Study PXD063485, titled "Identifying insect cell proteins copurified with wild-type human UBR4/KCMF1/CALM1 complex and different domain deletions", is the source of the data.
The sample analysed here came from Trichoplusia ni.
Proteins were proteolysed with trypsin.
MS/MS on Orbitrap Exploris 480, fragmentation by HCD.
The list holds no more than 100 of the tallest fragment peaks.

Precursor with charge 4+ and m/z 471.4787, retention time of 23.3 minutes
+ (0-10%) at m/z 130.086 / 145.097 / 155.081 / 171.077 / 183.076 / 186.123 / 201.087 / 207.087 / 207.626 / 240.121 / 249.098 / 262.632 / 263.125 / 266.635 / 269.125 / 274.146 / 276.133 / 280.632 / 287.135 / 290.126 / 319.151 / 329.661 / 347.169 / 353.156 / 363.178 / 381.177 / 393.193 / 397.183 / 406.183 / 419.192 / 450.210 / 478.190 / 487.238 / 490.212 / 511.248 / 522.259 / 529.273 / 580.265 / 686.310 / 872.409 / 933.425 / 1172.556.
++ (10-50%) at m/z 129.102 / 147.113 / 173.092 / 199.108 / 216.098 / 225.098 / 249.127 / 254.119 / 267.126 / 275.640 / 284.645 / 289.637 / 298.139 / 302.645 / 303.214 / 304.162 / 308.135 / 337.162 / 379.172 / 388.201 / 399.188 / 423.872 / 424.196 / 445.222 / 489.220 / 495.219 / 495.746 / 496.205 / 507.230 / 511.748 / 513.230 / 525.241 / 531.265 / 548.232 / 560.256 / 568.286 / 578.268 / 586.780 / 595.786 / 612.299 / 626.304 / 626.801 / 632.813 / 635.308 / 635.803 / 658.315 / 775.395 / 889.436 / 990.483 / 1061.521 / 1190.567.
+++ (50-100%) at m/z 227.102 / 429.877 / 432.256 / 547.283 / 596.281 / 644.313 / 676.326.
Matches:
1) AQHSTAPEATNVEDERK - near certain
Modifications: none | Calculated mass: 1881.8817 Da | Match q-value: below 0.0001 | Observed mass: 1881.886 Da | Order taken from the database: A1-H3
Peak identities:
ion	m/z
y(1)-H2O+	129.102
y(1)-NH3+	130.086
int TA-CO	145.097
y(1)+	147.113
int TA-H2O	155.081
int TA	173.092
b(2)-NH3+	183.076
int PE-CO	199.108
int EA	201.087
int HS-H2O	207.087
y(3)-H2O++	207.626
int TN	216.098
int HS	225.098
int PE	227.102
b(5)-H2O++	254.119
b(5)++	263.125
int ATN-H2O	269.125
y(4)++	274.146
int ATN	287.135
b(6)-H2O++	289.637
int APE	298.139
y(2)+	303.214
b(3)-H2O+	319.151
y(5)-H2O++	329.661
b(3)+	337.162
b(7)++	347.169
int QHS	353.156
y(6)++	388.201
int HSTA	397.183
int TAPE	399.188
b(4)-H2O+	406.183
b(4)+	424.196
y(11)+++	429.877
y(3)+	432.256
y(7)++	445.222
y(13)+++	487.238
b(10)-NH3++	489.220
y(8)++	495.746
b(5)-H2O+	507.230
int PEATN	513.230
y(9)-H2O++	522.259
b(5)+	525.241
y(4)-H2O+	529.273
y(9)++	531.265
y(4)+	547.283
a(6)+	568.286
b(6)-H2O+	578.268
y(10)-H2O++	586.780
y(10)++	595.786
b(6)+	596.281
int PEATNV	612.299
y(11)-H2O++	635.308
y(11)-NH3++	635.803
y(11)++	644.313
y(5)-H2O+	658.315
y(5)+	676.326
y(6)+	775.395
y(7)-NH3+	872.409
y(7)+	889.436
y(8)+	990.483
y(9)+	1061.521
y(10)-H2O+	1172.556
y(10)+	1190.567